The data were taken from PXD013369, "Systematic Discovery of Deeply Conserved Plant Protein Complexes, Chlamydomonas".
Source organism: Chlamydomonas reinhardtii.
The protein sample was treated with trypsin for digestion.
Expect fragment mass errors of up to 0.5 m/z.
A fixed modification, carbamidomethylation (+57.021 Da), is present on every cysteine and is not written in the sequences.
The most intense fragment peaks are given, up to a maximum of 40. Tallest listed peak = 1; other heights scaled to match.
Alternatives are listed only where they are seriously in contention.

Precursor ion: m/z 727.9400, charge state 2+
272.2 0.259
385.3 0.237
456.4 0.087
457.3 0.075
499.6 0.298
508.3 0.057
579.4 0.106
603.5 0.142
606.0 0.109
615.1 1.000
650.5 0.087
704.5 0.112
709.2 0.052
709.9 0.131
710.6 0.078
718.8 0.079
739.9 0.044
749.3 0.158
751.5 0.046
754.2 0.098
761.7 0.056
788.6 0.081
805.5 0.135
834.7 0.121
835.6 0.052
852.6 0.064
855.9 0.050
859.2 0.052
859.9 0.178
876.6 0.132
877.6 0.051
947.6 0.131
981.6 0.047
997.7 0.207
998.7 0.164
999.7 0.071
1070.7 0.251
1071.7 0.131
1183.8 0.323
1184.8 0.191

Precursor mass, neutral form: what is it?
Neutral mass: 1453.865 Da; formula: (m/z − 1.00728) × 2.

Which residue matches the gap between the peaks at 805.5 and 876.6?
Observed difference: 71.1. Matching residue: alanine (A). Residue mass: 71.0.

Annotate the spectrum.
{"272.2": "y2", "385.3": "y3", "456.4": "y4", "603.5": "y5", "704.5": "y6", "805.5": "y7", "876.6": "y8", "947.6": "y9", "615.1": "y12^2", "508.3": "b5", "579.4": "b6", "650.5": "b7", "751.5": "b8", "852.6": "b9", "999.7": "b10", "1070.7": "b11", "1183.8": "b12", "788.6": "y7-NH3", "606.0": "y12-H2O^2", "981.6": "b10-H2O", "877.6": "y8 13C", "1071.7": "b11 13C", "1184.8": "b12 13C"}

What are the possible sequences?
LLPALAATTFALPR (prob. 0.99)

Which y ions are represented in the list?
y2, y3, y4, y5, y6, y7, y8, y9 and y12.

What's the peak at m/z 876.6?
At m/z 876.6 the ion is y8, which denotes the last 8 residues (ATTFALPR), charge 1+.